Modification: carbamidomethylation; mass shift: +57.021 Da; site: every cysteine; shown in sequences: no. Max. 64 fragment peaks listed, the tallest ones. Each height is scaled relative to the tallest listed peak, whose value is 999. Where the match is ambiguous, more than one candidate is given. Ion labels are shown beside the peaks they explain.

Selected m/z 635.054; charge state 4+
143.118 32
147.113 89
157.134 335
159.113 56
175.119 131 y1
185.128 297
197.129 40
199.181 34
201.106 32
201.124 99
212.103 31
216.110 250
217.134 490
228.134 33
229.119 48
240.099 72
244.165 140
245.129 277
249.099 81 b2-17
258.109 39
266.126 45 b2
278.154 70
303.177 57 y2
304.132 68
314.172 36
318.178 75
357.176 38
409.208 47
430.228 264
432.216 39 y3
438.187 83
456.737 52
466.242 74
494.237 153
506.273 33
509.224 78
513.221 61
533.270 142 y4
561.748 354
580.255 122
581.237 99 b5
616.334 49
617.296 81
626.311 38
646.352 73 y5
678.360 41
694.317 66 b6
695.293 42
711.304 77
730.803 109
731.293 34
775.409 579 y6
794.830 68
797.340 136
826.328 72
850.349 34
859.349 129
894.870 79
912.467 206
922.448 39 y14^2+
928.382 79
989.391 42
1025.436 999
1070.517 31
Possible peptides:
1. HQEGEIFDTEREKYEITEQR [90%]
Modified residues: none
Calculated mass: 2536.1830 Da
Matched intensity: 18%
Bond coverage: 9 of 19
Observed mass: 2536.187 Da
Residues whose order the peaks leave open: H1-Q2, E3-E5, F7-Y14
Probably co-isolated: DLQHPNEFIR (2+, m/z 634.82): 229.119 b2, 357.176 b3, 494.237 b4, 678.360 y5, 912.467 y7

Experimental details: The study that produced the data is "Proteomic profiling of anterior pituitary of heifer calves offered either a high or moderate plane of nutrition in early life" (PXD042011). Sample from Bos taurus. Conditions of this sample: material: anterior pituitary; time: 21 weeks of age. Peptides were generated by digestion with trypsin. How were the spectra acquired? On Q Exactive HF, using HCD.